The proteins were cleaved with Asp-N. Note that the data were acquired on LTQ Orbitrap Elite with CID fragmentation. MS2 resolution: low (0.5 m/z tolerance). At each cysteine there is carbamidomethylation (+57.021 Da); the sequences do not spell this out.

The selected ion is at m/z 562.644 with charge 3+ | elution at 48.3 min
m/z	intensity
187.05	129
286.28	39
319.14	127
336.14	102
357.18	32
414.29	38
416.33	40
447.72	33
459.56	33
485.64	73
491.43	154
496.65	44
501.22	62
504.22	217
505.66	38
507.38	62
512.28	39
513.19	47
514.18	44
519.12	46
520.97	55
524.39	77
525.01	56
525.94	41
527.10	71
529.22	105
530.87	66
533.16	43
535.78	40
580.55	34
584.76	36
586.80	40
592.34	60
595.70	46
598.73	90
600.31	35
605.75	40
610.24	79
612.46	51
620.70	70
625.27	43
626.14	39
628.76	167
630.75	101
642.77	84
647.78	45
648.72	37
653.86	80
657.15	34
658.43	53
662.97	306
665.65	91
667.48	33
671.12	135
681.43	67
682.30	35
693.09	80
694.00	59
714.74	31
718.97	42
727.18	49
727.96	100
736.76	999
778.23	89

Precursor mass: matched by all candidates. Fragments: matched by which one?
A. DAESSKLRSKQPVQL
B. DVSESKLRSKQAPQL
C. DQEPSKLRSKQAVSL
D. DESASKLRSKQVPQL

Choose B, DVSESKLRSKQAPQL. The counts of b and y ions that match are 6 for A, 8 for B, 4 for C and 6 for D.

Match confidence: 99%
Interpreted peaks: y(3) = 357.18, y(11)(2+) = 628.76, y(12)(2+) = 693.09, y(13)(2+) = 736.76, y(13)(3+) = 491.43, b(12)(2+) = 665.65, b(14)(2+) = 778.23, a(2) = 187.05